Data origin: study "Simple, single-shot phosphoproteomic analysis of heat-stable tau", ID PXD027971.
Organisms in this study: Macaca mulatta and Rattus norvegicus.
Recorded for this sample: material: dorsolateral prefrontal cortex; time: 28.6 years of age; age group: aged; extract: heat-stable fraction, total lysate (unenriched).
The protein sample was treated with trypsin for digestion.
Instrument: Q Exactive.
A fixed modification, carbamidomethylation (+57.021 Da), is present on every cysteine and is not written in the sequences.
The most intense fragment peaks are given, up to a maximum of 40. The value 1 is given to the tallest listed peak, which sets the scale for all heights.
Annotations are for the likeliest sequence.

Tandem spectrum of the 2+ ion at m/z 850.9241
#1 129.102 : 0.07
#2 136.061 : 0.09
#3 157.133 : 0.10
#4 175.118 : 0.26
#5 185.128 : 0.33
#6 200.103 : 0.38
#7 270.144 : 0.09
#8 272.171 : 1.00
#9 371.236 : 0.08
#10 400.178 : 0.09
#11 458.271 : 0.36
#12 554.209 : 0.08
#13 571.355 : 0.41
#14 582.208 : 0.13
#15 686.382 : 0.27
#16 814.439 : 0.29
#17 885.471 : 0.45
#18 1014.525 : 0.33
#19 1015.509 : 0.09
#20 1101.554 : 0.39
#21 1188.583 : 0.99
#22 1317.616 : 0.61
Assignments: y1 +R 175.12 | y2 +P 272.17 | y3 +V 371.24 | y4 +S 458.27 | y5 +I 571.36 | y6 +D 686.38 | y7 +Q 814.44 | y8 +A 885.47 | y9 +E 1014.53 | y10 +S 1101.55 | y11 +S 1188.58 | y12 +E 1317.62 | b2 +LA 185.13 | a2 157.13 | int AQ 200.10
Interpretation: LAAQESSEAQDISVPR (confidence 99%)
Mods: none
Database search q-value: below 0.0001
Order not fixed by the main ion series: L1-A2, A3-Q4